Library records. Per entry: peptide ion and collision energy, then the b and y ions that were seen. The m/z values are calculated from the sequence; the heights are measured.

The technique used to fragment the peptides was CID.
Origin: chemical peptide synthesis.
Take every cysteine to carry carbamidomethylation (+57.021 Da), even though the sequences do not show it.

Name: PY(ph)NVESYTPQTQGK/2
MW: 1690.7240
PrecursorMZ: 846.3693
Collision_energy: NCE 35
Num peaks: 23
332.193 2 y3
341.090 9 b2
433.241 8 y4
455.133 24 b3
554.201 30 b4
561.299 3 y5
619.307 8 y11²⁺
658.352 100 y6
676.328 1 y12²⁺
683.244 39 b5
759.400 51 y7
770.276 6 b6
797.843 4 y13²⁺
922.463 19 y8
933.339 10 b7
1009.495 59 y9
1034.387 16 b8
1138.537 44 y10
1237.606 6 y11
1259.498 4 b10
1351.649 8 y12
1488.604 3 b12
1545.626 2 b13

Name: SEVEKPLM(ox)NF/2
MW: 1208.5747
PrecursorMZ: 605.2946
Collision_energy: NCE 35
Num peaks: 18
217.082 53 b2
280.129 27 y2
316.150 32 b3
427.165 25 y3
445.193 74 b4
465.734 4 b8²⁺
497.257 98 y8²⁺
522.755 34 b9²⁺
540.249 2 y4
561.779 2 y9²⁺
573.288 62 b5
637.301 100 y5
765.396 94 y6
783.425 20 b7
894.439 72 y7
930.460 67 b8
993.507 77 y8
1044.503 7 b9

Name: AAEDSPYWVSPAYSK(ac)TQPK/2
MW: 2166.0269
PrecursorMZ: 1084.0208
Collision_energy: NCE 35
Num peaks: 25
473.272 1 y4
474.183 2 b5
643.377 2 y5
730.409 8 y6
734.299 3 b7
847.888 15 b15²⁺
890.949 8 y15²⁺
893.473 5 y7
920.378 11 b8
948.462 2 y16²⁺
964.510 1 y8
1012.984 1 y17²⁺
1019.447 48 b9
1061.563 45 y9
1106.479 10 b10
1148.595 100 y10
1247.663 29 y11
1274.569 2 b12
1433.742 16 y12
1437.632 3 b13
1596.806 1 y13
1693.858 7 y14
1694.770 5 b15
1795.817 2 b16
1923.876 8 b17

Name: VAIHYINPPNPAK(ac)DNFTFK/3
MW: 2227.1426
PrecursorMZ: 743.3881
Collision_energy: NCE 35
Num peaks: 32
395.229 2 y3
406.227 1 b7²⁺
454.753 3 b8²⁺
471.240 2 y7²⁺
503.279 4 b9²⁺
542.297 1 y4
555.285 38 y9²⁺
560.301 15 b10²⁺
584.319 2 b5
608.827 4 b11²⁺
644.346 12 b12²⁺
656.340 3 y5
660.833 5 y11²⁺
697.403 6 b6
709.359 100 y12²⁺
729.399 15 b13²⁺
766.381 7 y13²⁺
771.367 11 y6
786.912 1 b14²⁺
811.446 51 b7
843.934 2 b15²⁺
908.499 4 b8
917.468 6 b16²⁺
941.473 14 y7
967.992 4 b17²⁺
972.984 1 y16²⁺
1012.510 3 y8
1041.526 7 b18²⁺
1109.563 24 y9
1119.595 20 b10
1223.605 3 y10
1320.658 3 y11

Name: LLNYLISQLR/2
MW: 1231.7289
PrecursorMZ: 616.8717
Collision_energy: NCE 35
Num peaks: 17
175.119 2 y1
227.175 7 b2
288.203 21 y2
341.218 12 b3
365.235 5 y6²⁺
416.262 25 y3
503.294 100 y4
504.282 56 b4
560.330 40 y9²⁺
729.462 58 y6
730.450 50 b6
817.482 10 b7
892.525 21 y7
945.540 16 b8
1006.568 42 y8
1058.625 10 b9
1119.652 3 y9

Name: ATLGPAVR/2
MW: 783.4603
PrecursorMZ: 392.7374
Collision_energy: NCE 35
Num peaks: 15
173.092 32 b2
175.119 7 y1
221.642 7 y4²⁺
274.187 3 y2
286.176 7 b3
306.695 50 y6²⁺
343.198 40 b4
345.224 4 y3
357.219 15 y7²⁺
440.250 3 b5
442.277 54 y4
499.299 78 y5
511.287 1 b6
610.356 6 b7
612.383 100 y6

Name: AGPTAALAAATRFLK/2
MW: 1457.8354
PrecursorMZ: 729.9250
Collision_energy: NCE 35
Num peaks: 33
226.119 1 b3
260.197 4 y2
327.166 5 b4
398.203 10 b5
407.265 10 y3
439.266 1 y8²⁺
469.241 16 b6
495.808 3 y9²⁺
526.796 12 b12²⁺
531.327 3 y10²⁺
563.366 13 y4
566.846 6 y11²⁺
582.325 16 b7
600.330 10 b13²⁺
617.369 4 y12²⁺
653.362 17 b8
656.872 10 b14²⁺
664.414 27 y5
665.896 39 y13²⁺
694.406 17 y14²⁺
735.451 21 y6
795.436 7 b10
806.488 78 y7
877.525 100 y8
896.484 4 b11
990.609 59 y9
1052.585 19 b12
1061.647 47 y10
1132.684 13 y11
1199.653 19 b13
1233.731 3 y12
1312.737 31 b14
1330.784 6 y13